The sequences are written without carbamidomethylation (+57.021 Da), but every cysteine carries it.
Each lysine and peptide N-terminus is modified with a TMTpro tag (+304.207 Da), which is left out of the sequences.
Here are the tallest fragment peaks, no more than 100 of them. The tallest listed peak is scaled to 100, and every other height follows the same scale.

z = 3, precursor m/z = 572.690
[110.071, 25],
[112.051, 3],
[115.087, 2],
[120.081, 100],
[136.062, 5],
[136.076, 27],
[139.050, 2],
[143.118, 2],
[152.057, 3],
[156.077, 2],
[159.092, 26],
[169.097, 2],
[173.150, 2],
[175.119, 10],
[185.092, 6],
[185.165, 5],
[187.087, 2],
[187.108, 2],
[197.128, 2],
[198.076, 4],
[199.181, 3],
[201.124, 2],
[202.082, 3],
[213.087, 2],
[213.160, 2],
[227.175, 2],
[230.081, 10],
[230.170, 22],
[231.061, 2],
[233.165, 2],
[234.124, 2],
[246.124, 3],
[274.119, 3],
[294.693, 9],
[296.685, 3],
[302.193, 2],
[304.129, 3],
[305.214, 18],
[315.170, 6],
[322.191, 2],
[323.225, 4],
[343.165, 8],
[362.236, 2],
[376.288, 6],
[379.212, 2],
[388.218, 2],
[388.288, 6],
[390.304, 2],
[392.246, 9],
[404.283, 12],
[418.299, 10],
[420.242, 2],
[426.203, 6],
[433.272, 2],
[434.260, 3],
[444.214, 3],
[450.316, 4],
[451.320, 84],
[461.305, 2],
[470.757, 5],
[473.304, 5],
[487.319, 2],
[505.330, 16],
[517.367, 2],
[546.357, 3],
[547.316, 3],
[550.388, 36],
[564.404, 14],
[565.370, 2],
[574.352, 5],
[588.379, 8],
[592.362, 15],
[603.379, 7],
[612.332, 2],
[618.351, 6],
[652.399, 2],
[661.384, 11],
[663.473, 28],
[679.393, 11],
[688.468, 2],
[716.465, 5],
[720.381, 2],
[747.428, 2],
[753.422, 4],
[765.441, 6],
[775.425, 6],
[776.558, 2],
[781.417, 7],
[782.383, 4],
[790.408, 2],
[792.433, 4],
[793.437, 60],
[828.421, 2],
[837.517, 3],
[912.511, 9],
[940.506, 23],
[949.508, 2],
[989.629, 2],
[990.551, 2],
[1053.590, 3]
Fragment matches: 451.32: y1+ +K, 550.39: y2+ +V, 663.47: y3+ +L, 776.56: y4+ +I, 392.25: b1+ +S, 505.33: b2+ +L, 592.36: b3+ +S, 679.39: b4+ +S, 793.44: b5+ +N, 940.51: b6+ +F, 1053.59: b7+ +I, 487.32: b2-H2O+, 574.35: b3-H2O+, 661.38: b4-H2O+, 775.43: b5-H2O+, 765.44: a5+, 912.51: a6+, 185.17: internal-LV-CO, 199.18: internal-IL-CO, 201.12: internal-LS, 202.08: internal-SN, 213.16: internal-LV, 227.18: internal-IL, 120.08: F immonium, 305.21: whole tag
What it could be: {"SLSSNFILVK": 0.99}
PTMs: only the fixed ones | Chemical formula: C67[13C]14H136N14[15N]4O21 | Theoretical neutral mass: 1715.0479 Da | Matched intensity: 55% | Protein match: Regulatory solute carrier protein family 1 member 1 (RSC1A1, Q92681) | Protein positions: 513-522 | Taxon: Homo sapiens | Residues the ladder does not order: none

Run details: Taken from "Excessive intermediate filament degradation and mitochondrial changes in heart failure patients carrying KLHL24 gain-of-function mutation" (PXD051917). Organism of origin: Homo sapiens. Protease: trypsin. Acquired on Orbitrap Exploris 480 with HCD.